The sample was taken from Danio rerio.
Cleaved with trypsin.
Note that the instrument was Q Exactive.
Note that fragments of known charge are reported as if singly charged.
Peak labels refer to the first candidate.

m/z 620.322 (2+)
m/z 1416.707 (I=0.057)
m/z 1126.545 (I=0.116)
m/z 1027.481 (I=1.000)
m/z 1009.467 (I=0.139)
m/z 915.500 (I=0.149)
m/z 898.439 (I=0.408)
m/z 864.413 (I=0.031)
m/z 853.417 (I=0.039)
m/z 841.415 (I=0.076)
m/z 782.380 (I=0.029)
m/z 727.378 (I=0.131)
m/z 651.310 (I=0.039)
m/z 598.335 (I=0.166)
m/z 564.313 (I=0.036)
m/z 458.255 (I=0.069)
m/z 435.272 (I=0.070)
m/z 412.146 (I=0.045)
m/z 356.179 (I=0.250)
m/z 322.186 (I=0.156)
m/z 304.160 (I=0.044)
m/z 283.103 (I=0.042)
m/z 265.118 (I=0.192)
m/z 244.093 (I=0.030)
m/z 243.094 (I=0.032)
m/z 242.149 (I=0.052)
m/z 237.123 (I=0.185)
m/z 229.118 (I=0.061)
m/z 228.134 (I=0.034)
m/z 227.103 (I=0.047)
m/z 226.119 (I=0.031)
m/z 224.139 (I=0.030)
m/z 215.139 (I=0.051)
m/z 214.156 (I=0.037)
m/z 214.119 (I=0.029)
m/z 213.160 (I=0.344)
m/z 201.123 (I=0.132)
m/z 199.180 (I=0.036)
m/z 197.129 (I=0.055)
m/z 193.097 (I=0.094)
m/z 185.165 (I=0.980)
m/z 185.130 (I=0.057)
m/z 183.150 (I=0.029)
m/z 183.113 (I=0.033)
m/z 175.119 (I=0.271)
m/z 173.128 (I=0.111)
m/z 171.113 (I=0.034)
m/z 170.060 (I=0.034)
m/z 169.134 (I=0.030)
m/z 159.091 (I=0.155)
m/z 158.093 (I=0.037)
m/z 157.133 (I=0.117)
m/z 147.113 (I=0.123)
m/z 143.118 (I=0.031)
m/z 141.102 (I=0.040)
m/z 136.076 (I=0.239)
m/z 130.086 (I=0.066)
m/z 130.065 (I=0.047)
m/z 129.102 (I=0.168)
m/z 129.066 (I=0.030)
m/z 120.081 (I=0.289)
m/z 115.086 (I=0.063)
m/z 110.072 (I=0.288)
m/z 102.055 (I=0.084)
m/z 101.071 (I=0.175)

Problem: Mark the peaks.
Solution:
102.06: E immonium
120.08: F immonium
136.08: Y immonium
158.09: y1-NH3
175.12: y1
185.17: a2
201.12: int VE-CO
213.16: b2
229.12: int VE
244.09: int NE
322.19: y2
435.27: y3
598.34: y4
727.38: y5
841.42: y6
898.44: y7
1009.47: y8-H2O
1027.48: y8
1126.55: y9

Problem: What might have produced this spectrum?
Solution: LVEGNEYIFR (0.99)